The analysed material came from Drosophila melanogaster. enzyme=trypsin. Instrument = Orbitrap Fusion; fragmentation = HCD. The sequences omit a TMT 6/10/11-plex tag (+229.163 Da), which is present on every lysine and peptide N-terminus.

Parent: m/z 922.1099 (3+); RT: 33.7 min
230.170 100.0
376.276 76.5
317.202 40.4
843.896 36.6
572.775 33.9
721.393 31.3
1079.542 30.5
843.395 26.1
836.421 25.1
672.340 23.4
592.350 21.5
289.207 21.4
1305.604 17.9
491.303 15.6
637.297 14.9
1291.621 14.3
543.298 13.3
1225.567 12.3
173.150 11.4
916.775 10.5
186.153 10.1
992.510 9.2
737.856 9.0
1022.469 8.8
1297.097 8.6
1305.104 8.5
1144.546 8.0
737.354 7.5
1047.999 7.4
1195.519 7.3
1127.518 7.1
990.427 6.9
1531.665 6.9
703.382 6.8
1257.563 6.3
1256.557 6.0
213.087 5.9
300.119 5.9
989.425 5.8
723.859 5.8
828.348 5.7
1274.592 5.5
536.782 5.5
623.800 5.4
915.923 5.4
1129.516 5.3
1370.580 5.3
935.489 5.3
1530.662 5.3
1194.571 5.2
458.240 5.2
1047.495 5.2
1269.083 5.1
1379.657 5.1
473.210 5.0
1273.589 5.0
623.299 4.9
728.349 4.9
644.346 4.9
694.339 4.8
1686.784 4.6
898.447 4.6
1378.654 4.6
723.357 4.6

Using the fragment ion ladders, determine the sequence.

The neutral mass calculated from the precursor m/z 922.1099 and charge 3+ is 2763.308 Da.

y fragments, read from the C-terminus, starting with one water and one proton (19.018):
y1 376.276: +357.258 = K(+229.16)
y2 491.303: +115.027 = D
y3 592.350: +101.047 = T
y4 721.393: +129.043 = E
y5 836.421: +115.028 = D
y6 935.489: +99.068 = V
y7 992.510: +57.021 = G
y8 1079.542: +87.032 = S
y9 1194.571: +115.029 = D
y10 1291.621: +97.050 = P
y11 1378.654: +87.033 = S
Interval from the last y ion to the full peptide (MH+): 1385.66 = a gap that this step does not resolve

In the b series, reading runs from the N-terminus and begins at a proton (1.007):
b1 317.202: +316.195 = S with the terminal +229.16
b3 543.298: +226.096 = a gap that could be E + P
b4 672.340: +129.042 = E
b ion 1144.546: +472.206 = a gap that this step does not resolve
b ion 1273.589: +129.043 = E

b 1273.589 plus y 1378.654 differs from the neutral mass plus two protons by 113.08 = L/I

That gives S(226.096 Da)E(472.206 Da)ELSPDSGVDETDK; these steps do not settle the rest. I and L are not distinguished.

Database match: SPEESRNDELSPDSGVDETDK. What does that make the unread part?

226.096: PE, 226.095 by calculation
472.206: SRND, 472.203 by calculation
Total: 2763.309 Da calculated, 2763.308 Da from the precursor.

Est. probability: 99%
Explained peaks: internal PD at 213.09, intact tag at 230.17, a1+ at 289.21, internal SPD at 300.12, b1+ at 317.20, y1+ at 376.28, b6++ at 458.24, internal SRND at 473.21, y2+ at 491.30, b3+ at 543.30, b8++ at 572.78, y3+ at 592.35, b9++ at 637.30, a4+ at 644.35, b4+ at 672.34, y4-H2O+ at 703.38, y4+ at 721.39, b11-H2O++ at 728.35, b11++ at 737.35, y12-NH3++ at 737.86, y5+ at 836.42, b13++ at 843.40, b13++ isotope at 843.90, b6-NH3+ at 898.45, y6+ at 935.49, y7+ at 992.51, b17++ at 1022.47, y8+ at 1079.54, b8-NH3+ at 1127.52, b8+ at 1144.55, y9+ at 1194.57, b9-NH3+ at 1256.56, b9-NH3+ isotope at 1257.56, b9+ at 1273.59, y10-NH3+ at 1274.59, y10+ at 1291.62, y11+ at 1378.65, y11+ isotope at 1379.66